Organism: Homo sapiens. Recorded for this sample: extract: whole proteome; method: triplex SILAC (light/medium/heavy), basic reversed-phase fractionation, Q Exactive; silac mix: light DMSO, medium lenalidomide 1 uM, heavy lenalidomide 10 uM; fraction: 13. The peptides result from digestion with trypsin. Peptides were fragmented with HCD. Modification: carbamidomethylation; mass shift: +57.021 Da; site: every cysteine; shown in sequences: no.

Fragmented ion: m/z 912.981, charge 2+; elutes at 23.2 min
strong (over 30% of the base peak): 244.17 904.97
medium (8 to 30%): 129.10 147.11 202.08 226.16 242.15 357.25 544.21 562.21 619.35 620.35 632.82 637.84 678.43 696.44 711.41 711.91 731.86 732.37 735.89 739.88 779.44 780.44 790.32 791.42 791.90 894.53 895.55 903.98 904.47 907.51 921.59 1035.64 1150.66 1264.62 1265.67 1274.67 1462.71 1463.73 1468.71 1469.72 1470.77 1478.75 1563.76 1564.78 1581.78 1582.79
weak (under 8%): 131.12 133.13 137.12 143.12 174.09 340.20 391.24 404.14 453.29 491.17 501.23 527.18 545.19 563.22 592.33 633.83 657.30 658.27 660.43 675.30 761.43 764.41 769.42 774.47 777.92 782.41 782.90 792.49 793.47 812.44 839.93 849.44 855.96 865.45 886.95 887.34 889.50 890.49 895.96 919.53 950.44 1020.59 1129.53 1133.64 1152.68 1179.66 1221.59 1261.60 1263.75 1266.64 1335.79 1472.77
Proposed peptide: NSSDSAIDNPKPNKLPK
Estimated probability: 99%
Also possible: n/a
Molecular formula: C77H129N23O28
Calculated mass: 1823.9377 Da
Explained intensity: 57%
Cleavages seen: 12 of 16
Protein's organism: Homo sapiens
Neutral mass: 1823.947 Da
Order not shown by the fragments: S3-D4, P10-K11, P12-K14
Fragment annotation: {"244.17": "y2", "904.97": "p-NH3^2 iso1", "226.16": "y2-H2O", "904.47": "p-NH3^2", "1582.79": "b15 iso1", "696.44": "y6", "921.59": "y8", "1581.78": "b15", "1035.64": "y9", "1150.66": "y10", "129.10": "y1-H2O", "1564.78": "b15-NH3", "202.08": "b2", "562.21": "b6", "357.25": "y3", "147.11": "y1", "711.91": "y13^2 iso1", "1563.76": "b15-H2O", "790.32": "b8", "1469.72": "b14 iso1", "903.98": "p-H2O^2", "711.41": "y13^2", "544.21": "b6-H2O", "1468.71": "b14", "675.30": "b7", "340.20": "internal NPK", "1263.75": "y11", "545.19": "b6-NH3", "453.29": "internal PNKL", "404.14": "b4", "174.09": "a2", "658.27": "b7-NH3", "812.44": "y15^2", "491.17": "b5", "855.96": "y16^2", "1133.64": "y10-NH3", "1129.53": "b11", "887.34": "b9-NH3", "839.93": "b16^2", "657.30": "b7-H2O"}